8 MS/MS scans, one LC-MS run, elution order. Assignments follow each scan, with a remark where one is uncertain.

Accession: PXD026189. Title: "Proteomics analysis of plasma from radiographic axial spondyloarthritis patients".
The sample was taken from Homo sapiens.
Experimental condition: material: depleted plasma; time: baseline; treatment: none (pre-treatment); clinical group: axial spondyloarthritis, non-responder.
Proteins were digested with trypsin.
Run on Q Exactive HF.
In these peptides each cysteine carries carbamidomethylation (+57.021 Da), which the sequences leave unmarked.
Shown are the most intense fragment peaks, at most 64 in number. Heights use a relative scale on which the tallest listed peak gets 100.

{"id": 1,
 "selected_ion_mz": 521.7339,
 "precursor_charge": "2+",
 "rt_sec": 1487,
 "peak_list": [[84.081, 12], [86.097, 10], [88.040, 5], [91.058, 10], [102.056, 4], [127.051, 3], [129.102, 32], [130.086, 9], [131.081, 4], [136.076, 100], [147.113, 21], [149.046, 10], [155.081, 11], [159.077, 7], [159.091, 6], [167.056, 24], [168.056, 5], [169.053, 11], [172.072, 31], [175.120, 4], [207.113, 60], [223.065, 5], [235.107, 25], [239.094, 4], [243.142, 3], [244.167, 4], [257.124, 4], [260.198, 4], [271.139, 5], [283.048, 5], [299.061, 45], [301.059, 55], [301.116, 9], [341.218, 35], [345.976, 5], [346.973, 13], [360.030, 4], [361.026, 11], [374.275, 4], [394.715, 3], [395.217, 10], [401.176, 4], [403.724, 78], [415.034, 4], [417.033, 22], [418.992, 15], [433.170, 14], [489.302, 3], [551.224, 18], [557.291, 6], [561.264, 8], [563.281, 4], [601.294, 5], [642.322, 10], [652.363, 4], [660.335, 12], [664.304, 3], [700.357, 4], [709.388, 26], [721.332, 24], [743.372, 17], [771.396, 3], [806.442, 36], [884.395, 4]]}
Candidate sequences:
1. GTYGLSCQ[Deamidated]R [likely]
Fragment matches: {"175.120": "y1", "551.224": "y4", "664.304": "y5", "721.332": "y6", "884.395": "y7", "159.077": "b2", "561.264": "b6-H2O", "131.081": "a2", "86.097": "immonium L/I", "136.076": "immonium Y"}

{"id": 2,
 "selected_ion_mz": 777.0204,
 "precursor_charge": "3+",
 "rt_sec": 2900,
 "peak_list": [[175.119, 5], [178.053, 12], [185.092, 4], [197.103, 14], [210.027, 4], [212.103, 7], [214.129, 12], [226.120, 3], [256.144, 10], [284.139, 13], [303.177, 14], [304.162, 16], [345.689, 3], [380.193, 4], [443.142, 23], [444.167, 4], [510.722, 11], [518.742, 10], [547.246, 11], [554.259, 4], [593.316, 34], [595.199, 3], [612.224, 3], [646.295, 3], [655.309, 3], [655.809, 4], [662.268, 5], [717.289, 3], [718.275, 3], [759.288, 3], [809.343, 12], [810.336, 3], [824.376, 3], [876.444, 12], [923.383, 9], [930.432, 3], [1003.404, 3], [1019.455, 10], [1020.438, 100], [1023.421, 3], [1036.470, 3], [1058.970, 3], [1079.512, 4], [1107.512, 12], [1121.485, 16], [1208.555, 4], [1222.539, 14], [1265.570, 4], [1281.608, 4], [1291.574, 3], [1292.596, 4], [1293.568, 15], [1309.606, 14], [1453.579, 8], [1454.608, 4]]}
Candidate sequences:
1. GRPGPQPWCATTPNFDQDQ[Deamidated]R [possible]
2. GRPGPQPWCATTPNFDQ[Deamidated]DQR [possible]
Same sequence; the site is what is uncertain.
Fragment matches under the best match: {"175.119": "y1", "304.162": "y2", "547.246": "y4", "662.268": "y5", "809.343": "y6", "923.383": "y7", "1020.438": "y8", "510.722": "y8^2", "1121.485": "y9", "1222.539": "y10", "1293.568": "y11", "214.129": "b2", "593.316": "b6", "345.689": "b7^2", "876.444": "b8", "1036.470": "b9", "518.742": "b9^2", "1107.512": "b10", "554.259": "b10^2", "1208.555": "b11", "1309.606": "b12", "655.309": "b12^2", "1003.404": "y8-NH3", "197.103": "b2-NH3", "1019.455": "b9-NH3", "1292.596": "b12-NH3", "646.295": "b12-H2O^2", "1079.512": "a10", "1281.608": "a12", "212.103": "int PN", "226.120": "int PQ", "256.144": "int PW-CO", "284.139": "int PW", "380.193": "int PGPQ", "444.167": "int PWC", "655.809": "b12^2+i"}

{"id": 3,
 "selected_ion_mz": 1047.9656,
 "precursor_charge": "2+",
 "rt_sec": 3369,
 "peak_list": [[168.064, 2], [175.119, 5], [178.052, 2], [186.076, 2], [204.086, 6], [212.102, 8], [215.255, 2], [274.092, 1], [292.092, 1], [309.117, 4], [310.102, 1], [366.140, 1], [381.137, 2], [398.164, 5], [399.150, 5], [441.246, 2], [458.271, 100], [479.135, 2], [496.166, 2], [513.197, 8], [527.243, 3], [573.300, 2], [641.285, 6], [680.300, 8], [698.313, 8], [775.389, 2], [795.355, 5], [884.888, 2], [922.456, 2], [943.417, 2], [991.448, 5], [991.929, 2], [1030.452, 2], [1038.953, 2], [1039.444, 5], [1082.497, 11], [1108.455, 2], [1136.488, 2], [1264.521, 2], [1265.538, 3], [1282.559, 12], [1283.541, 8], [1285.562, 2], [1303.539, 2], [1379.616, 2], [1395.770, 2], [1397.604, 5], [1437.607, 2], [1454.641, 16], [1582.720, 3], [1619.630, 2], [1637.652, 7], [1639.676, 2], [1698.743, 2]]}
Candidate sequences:
1. NPDADKGPW[Dioxidation]CFTTDPSVR [probable]
Precursor error: +2.6 ppm
Intensity explained: 84%
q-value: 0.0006
Stretches of unproven order: N1-P2, P15-V17
Fragment matches: {"175.119": "y1", "458.271": "y4", "573.300": "y5", "775.389": "y7", "922.456": "y8", "1082.497": "y9", "1397.604": "y11", "1454.641": "y12", "1582.720": "y13", "884.888": "y15^2", "212.102": "b2", "398.164": "b4", "513.197": "b5", "641.285": "b6", "698.313": "b7", "795.355": "b8", "1637.652": "b14", "441.246": "y4-NH3", "1282.559": "y10-H2O", "1283.541": "y10-NH3", "1379.616": "y11-H2O", "1437.607": "y12-NH3", "309.117": "b3-H2O", "310.102": "b3-NH3", "381.137": "b4-NH3", "496.166": "b5-NH3", "680.300": "b7-H2O", "1619.630": "b14-H2O", "1038.953": "precursor-H2O^2", "1039.444": "precursor-NH3^2", "399.150": "int PDAD", "527.243": "int PDADK"}

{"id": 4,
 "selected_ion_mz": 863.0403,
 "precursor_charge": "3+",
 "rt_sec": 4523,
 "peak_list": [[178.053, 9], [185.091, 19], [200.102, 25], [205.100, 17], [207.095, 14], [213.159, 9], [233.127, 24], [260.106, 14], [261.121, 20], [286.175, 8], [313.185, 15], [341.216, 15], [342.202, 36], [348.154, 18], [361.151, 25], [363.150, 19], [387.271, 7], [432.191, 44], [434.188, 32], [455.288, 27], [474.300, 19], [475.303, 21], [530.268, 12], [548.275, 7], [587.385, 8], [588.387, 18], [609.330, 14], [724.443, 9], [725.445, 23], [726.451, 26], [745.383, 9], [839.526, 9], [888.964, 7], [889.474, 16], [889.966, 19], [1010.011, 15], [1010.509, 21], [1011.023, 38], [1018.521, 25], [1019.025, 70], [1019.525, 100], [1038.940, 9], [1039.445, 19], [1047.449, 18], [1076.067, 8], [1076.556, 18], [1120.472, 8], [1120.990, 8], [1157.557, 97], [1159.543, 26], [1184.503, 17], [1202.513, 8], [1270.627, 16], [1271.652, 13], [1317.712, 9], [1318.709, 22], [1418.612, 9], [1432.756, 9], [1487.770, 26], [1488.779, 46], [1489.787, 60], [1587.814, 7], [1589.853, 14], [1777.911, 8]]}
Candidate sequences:
1. SPYYN[Deamidated]VSDEISFHCYDGYTLR [likely]
Fragment matches: {"609.330": "y5", "1047.449": "y8", "1184.503": "y9", "1418.612": "y11", "1038.940": "y17^2", "1120.472": "y18^2", "185.091": "b2", "348.154": "b3", "1039.445": "y17^2+i"}

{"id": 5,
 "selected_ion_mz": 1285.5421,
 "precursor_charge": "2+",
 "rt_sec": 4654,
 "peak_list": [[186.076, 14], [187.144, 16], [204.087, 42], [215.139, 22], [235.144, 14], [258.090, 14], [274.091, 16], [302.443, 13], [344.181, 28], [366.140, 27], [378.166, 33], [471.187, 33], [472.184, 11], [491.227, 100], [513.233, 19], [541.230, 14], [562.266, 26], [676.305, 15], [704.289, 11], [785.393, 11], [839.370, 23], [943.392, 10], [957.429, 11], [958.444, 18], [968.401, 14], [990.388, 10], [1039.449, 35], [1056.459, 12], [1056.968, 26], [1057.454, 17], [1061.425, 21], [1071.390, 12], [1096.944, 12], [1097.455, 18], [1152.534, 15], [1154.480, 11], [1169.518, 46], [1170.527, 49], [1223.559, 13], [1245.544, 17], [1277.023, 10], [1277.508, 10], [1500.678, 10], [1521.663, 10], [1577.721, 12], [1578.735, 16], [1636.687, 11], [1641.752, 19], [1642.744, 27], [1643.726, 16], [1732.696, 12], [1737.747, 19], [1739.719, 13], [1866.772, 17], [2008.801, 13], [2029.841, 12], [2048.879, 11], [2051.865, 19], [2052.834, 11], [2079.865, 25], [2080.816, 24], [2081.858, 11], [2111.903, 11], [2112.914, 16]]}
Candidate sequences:
1. VYDYYETDEFAIAEYNAPCSK + a sodium ion in place of a proton (+21.982 Da) (site open) [probable]
Fragment matches: {"491.227": "y4", "562.266": "y5", "676.305": "y6", "839.370": "y7", "968.401": "y8", "1039.449": "y9", "1152.534": "y10", "1223.559": "y11", "1636.687": "y14", "1737.747": "y15", "1866.772": "y16", "2029.841": "y17", "1096.944": "y18^2", "1154.480": "y19^2", "378.166": "b3", "541.230": "b4", "704.289": "b5", "1071.390": "b8", "2008.801": "b16", "2079.865": "b17", "235.144": "a2", "513.233": "a4", "1277.023": "precursor-NH3^2", "1097.455": "y18^2+i"}

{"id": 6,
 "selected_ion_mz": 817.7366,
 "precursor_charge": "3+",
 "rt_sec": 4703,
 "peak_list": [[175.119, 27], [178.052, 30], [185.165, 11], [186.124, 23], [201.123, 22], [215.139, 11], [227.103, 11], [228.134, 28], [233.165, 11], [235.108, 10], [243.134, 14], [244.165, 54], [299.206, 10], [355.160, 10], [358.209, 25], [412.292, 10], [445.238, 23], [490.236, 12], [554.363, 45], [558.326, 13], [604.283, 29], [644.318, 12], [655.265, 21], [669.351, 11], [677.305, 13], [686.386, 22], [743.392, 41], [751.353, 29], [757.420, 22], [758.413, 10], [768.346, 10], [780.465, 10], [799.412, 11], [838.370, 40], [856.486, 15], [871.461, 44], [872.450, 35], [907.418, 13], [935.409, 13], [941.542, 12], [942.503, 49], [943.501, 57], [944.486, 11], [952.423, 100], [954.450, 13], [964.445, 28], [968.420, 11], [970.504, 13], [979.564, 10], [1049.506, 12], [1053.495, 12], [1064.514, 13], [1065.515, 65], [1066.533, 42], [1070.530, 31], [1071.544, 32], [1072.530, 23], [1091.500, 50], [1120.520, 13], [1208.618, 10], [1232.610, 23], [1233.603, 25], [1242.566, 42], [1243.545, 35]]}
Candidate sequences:
1. GESKLEVLN[Deamidated]FDFQ[Deamidated]ANAQLSNPK [likely]
2. GESKLEVLN[Deamidated]FDFQAN[Deamidated]AQLSNPK [unlikely]
3. GESKLEVLNFDFQ[Deamidated]AN[Deamidated]AQLSNPK [unlikely]
Same sequence; the site is what is uncertain.
Fragment matches under the best match: {"244.165": "y2", "358.209": "y3", "445.238": "y4", "558.326": "y5", "686.386": "y6", "757.420": "y7", "871.461": "y8", "942.503": "y9", "1071.544": "y10", "644.318": "b6", "743.392": "b7", "856.486": "b8", "1233.603": "b11", "669.351": "y6-NH3", "943.501": "y9+i"}

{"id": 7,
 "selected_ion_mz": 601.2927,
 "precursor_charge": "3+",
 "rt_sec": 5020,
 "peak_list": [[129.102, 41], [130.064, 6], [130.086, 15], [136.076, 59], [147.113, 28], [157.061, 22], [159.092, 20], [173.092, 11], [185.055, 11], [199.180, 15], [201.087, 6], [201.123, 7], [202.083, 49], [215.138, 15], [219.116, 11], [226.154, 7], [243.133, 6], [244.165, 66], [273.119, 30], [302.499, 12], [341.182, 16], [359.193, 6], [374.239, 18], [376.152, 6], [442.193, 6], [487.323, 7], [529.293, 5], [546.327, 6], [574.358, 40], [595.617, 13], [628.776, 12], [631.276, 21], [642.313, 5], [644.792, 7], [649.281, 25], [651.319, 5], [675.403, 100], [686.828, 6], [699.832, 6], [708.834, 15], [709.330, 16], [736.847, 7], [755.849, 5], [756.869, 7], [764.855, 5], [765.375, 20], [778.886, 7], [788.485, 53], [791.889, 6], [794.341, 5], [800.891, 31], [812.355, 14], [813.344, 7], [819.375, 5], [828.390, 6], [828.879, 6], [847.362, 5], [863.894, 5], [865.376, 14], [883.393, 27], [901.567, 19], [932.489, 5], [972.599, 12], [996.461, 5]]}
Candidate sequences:
1. SNALDIIFQTDLTGQK with a calcium ion in place of two protons (+37.947 Da) (unlocalised) [possible]
Fragment matches: {"147.113": "y1", "546.327": "y5", "651.319": "y11^2", "708.834": "y12^2", "765.375": "y13^2", "800.891": "y14^2", "202.083": "b2", "273.119": "b3", "129.102": "y1-H2O", "130.086": "y1-NH3", "529.293": "y5-NH3", "642.313": "y11-H2O^2", "699.832": "y12-H2O^2", "756.869": "y13-NH3^2", "791.889": "y14-H2O^2", "185.055": "b2-NH3", "595.617": "precursor-NH3^3", "709.330": "y12^2+i"}

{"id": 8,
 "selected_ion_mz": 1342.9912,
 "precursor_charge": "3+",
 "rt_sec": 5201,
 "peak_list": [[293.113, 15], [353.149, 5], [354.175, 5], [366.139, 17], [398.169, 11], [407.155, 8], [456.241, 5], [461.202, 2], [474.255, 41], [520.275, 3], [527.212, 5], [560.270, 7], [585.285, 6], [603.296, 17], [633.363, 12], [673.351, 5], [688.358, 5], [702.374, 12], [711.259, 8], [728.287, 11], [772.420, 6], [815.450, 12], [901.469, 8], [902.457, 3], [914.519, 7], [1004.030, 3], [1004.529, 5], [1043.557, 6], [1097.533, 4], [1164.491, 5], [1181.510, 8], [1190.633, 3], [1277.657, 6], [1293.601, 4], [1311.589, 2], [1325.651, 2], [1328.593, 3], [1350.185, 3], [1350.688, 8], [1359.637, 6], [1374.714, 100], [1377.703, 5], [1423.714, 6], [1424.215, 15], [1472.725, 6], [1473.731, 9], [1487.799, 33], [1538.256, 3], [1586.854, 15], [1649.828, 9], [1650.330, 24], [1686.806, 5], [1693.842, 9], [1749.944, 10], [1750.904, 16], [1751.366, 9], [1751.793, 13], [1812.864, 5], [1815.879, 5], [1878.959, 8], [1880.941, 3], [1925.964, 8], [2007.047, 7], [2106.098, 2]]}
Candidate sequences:
1. AYYENSPQ[Deamidated]QVFSTEFEVKEYVLPSFEVIVEPTEK [possible]
2. AYYENSPQQ[Deamidated]VFSTEFEVKEYVLPSFEVIVEPTEK [unlikely]
Same sequence; the site is what is uncertain.
Fragment matches under the best match: {"474.255": "y4", "603.296": "y5", "702.374": "y6", "815.450": "y7", "914.519": "y8", "1043.557": "y9", "1190.633": "y10", "1277.657": "y11", "1374.714": "y12", "1487.799": "y13", "1586.854": "y14", "1749.944": "y15", "1878.959": "y16", "2007.047": "y17", "1004.030": "y17^2", "1350.185": "y23^2", "1423.714": "y24^2", "1650.330": "y28^2", "1693.842": "y29^2", "398.169": "b3", "527.212": "b4", "728.287": "b6", "1181.510": "b10", "1328.593": "b11", "456.241": "y4-H2O", "585.285": "y5-H2O", "711.259": "b6-NH3", "1164.491": "b10-NH3", "293.113": "int YE", "407.155": "int YEN", "461.202": "int PSFE", "520.275": "int VKEY", "560.270": "int PSFEV", "673.351": "int PSFEVI", "1004.529": "y17^2+i", "1424.215": "y24^2+i"}